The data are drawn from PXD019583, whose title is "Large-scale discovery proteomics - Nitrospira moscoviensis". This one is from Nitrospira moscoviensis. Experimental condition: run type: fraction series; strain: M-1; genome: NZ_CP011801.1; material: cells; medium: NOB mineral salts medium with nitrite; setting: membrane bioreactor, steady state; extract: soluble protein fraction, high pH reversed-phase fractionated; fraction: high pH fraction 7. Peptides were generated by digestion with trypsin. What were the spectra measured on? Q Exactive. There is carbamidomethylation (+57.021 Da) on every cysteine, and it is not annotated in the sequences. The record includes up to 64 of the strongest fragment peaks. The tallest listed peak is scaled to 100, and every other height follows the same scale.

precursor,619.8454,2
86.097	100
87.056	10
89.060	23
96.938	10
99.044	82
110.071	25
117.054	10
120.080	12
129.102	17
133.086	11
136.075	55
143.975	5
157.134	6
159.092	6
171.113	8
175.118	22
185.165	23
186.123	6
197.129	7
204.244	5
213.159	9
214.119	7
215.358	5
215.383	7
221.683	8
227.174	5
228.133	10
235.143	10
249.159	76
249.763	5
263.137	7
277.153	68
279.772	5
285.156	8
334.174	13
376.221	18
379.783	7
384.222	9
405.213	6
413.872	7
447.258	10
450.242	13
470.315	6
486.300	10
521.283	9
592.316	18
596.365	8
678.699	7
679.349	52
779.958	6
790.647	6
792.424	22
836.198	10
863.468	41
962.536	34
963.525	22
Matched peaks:
  175.118 y1 +R
  450.242 y4 +GAF
  521.283 y5 +A
  592.316 y6 +A
  679.349 y7 +S
  792.424 y8 +I
  863.468 y9 +A
  962.536 y10 +V
  277.153 b2 +IY
  376.221 b3 +V
  447.258 b4 +A
  249.159 a2
  171.113 int. VA
  235.143 int. YV-CO
  263.137 int. YV
  334.174 int. YVA
  86.097 imm L/I
  120.080 imm F
  136.075 imm Y
Possible peptides:
- IYVAISAAGAFR (99%)
Elemental formula: C58H91N15O15; Error: -4.6 ppm; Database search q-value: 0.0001; From protein: Exo-alpha-sialidase (NITMOv2_0447, A0A0K2G7E8); Protein positions: 196-207; Protein's organism: Nitrospira moscoviensis; Residues whose order the peaks leave open: I1-Y2, G9-F11